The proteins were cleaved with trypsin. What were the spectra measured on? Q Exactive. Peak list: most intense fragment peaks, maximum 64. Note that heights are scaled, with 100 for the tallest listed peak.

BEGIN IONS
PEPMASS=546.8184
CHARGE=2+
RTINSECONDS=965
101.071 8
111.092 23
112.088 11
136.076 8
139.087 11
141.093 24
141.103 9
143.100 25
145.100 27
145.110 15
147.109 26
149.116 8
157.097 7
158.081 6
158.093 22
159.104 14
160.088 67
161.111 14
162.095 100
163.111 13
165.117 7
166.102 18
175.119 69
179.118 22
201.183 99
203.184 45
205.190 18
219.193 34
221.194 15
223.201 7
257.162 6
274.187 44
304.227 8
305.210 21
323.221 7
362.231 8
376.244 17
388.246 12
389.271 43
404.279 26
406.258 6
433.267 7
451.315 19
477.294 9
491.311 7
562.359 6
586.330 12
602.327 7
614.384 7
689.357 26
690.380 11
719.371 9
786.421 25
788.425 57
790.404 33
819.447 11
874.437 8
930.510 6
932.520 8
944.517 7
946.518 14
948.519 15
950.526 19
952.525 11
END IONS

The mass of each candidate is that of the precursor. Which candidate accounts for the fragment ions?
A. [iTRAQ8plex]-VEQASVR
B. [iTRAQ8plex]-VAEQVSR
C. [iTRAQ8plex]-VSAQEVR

[iTRAQ8plex]-VSAQEVR, labeled C.

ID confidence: high
Matched peaks:
  175.119 y1
  274.187 y2
  602.327 y5
  689.357 y6
  404.279 b1
  491.311 b2
  562.359 b3
  819.447 b5
  158.093 y1-NH3
  257.162 y2-NH3
  101.071 imm. Q
  112.088 imm. R-NH3
  305.210 intact tag